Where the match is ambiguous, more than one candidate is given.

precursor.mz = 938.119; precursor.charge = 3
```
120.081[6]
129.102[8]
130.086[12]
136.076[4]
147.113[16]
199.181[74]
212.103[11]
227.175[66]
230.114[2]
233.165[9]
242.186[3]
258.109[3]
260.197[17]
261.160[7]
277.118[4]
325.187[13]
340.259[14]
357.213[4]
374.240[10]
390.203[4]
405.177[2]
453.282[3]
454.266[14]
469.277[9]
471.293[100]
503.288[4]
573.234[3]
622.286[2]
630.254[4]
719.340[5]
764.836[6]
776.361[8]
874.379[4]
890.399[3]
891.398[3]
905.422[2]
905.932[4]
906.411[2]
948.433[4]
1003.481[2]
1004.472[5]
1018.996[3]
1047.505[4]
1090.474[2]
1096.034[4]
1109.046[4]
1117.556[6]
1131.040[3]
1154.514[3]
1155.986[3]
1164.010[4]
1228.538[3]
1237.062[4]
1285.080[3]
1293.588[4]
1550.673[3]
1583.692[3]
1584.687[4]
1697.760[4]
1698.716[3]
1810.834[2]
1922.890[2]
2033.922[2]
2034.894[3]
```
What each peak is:
- y1, 147.113
- y2, 260.197
- y3, 374.240
- y4, 471.293
- y5, 622.286
- y6, 719.340
- y7, 776.361
- y8, 890.399
- y9, 1003.481
- y22++, 1293.588
- b2, 227.175
- b3, 340.259
- b17++, 1018.996
- b18++, 1047.505
- b19++, 1096.034
- y1-H2O, 129.102
- y1-NH3, 130.086
- y2-H2O, 242.186
- y3-NH3, 357.213
- y4-H2O, 453.282
- y4-NH3, 454.266
- y19-NH3++, 1090.474
- y20-H2O++, 1154.514
- y21-NH3++, 1228.538
- y22-NH3++, 1285.080
- b9-NH3, 1117.556
- a2, 199.181
- internal PN, 212.103
- internal EQ-CO, 230.114
- internal IF-CO, 233.165
- internal EQ, 258.109
- internal IF, 261.160
- internal FE, 277.118
- internal PNL, 325.187
- internal IFE, 390.203
- internal FEQ, 405.177
- internal IIFE, 503.288
- internal PC[Trioxidation]PNL, 573.234
- F immonium, 120.081
- y8 iso1, 891.398
Peptide matches:
  IIIFEQENFQGHSHELNGPC[Trioxidation]PNLK 90%
Modifications: trioxidation on C20
Monoisotopic mass: 2811.3286 Da
Cleavages seen: 11 of 23
Species: Bos taurus
Measured neutral mass: 2811.335 Da
Residues the ladder does not order: F4-E15

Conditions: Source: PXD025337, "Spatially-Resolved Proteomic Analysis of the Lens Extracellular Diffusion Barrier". Material from Bos taurus was analysed. The sample: material: lens cortex (laser capture microdissected). The enzyme used for digestion was trypsin. The measurements used Q Exactive Plus as the mass spectrometer and HCD for fragmentation.